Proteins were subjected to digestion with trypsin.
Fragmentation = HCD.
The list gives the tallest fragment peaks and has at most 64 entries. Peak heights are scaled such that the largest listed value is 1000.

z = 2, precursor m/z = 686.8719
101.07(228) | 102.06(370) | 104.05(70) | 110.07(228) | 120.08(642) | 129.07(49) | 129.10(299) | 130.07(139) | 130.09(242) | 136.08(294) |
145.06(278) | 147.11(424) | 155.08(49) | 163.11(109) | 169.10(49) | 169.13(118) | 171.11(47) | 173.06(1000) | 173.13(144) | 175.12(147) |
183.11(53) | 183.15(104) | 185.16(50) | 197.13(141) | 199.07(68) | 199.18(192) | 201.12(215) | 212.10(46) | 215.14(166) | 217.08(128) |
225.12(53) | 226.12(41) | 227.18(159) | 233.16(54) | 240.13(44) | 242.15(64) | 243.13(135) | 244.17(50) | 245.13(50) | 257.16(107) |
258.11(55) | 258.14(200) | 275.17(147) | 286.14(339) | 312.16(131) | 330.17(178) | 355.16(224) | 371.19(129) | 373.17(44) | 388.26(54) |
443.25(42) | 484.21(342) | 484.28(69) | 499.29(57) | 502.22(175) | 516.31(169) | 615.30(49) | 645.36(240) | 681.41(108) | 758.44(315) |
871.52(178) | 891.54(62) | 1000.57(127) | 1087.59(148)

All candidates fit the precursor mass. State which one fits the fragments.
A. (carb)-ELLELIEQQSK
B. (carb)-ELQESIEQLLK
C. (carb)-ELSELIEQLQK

Selected: C, (carb)-ELSELIEQLQK.

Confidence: very strong
Interpreted peaks: 101.07 Q immonium; 102.06 E immonium; 129.10 y1-H2O+; 130.09 y1-NH3+; 145.06 a1+; 147.11 y1+; 173.06 b1+; 173.13 int. LS-CO; 183.11 int. LS-H2O; 199.07 int. SE-H2O; 199.18 int. LI-CO; 201.12 int. LS; 215.14 int. EL-CO; 217.08 int. SE; 225.12 int. EL-H2O; 227.18 int. LI; 242.15 int. QL; 243.13 int. EL; 257.16 y2-H2O+; 258.11 int. EQ; 258.14 a2+; 275.17 y2+; 286.14 b2+; 312.16 int. LSE-H2O; 330.17 int. LSE; 355.16 b3-H2O+; 371.19 int. IEQ; 373.17 b3+; 388.26 y3+; 443.25 int. LSEL; 484.21 b4-H2O+; 484.28 int. LIEQ; 499.29 y4-NH3+; 502.22 b4+; 516.31 y4+; 615.30 b5+; 645.36 y5+; 758.44 y6+; 871.52 y7+; 1000.57 y8+